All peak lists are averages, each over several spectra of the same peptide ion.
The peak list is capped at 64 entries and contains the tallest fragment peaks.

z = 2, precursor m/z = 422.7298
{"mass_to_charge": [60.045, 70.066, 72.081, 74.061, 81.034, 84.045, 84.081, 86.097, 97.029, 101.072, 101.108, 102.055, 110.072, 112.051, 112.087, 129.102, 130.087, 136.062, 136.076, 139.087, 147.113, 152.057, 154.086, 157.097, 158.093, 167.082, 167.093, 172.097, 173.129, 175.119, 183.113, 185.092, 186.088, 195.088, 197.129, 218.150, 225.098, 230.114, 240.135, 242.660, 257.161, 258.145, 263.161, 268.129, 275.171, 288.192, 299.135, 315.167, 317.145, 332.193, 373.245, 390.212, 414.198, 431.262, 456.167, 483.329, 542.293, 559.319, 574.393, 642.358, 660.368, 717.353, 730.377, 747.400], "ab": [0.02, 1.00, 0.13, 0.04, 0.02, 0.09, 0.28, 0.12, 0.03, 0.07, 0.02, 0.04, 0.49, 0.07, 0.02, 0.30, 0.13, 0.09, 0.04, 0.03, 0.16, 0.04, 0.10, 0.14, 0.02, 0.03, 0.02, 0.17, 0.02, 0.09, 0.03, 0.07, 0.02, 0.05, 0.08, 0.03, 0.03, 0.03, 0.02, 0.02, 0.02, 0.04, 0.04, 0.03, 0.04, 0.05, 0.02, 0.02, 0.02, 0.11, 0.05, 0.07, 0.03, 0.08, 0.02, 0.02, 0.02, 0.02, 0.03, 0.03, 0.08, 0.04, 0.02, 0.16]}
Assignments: y1 +K = 147.113, y2 +Q = 275.171, y3 +G = 332.193, y4 +V = 431.262, y5 +Q = 559.319, y6 +T = 660.368, y7 +S = 747.400, b2 +PS = 185.092, b4 +TQ = 414.198, y1-H2O = 129.102, y1-NH3 = 130.087, y2-H2O = 257.161, y3-NH3 = 315.167, y5-NH3 = 542.293, y6-H2O = 642.358, y7-NH3 = 730.377, b2-H2O = 167.082, b3-H2O = 268.129, a2 = 157.097, a3 = 258.145, GQ-CO internal = 158.093, GQ internal = 186.088, TQ internal = 230.114, STQ-H2O internal = 299.135, STQ internal = 317.145, imm. S = 60.045, imm. P = 70.066, imm. V = 72.081, imm. T = 74.061, imm. Q-NH3 = 84.045, imm. K-NH3 = 84.081, imm. Q = 101.072, imm. K = 101.108
Best hit: PSTQVGQK - 0.99
Monoisotopic mass: 843.4450 Da; Intensity explained: 63%; Source protein: Uncharacterized lipoprotein YdcL (ydcL, P64451); Location: 81-88; Residues the ladder does not order: none

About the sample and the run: Organism: Escherichia coli. Fragmentation by HCD.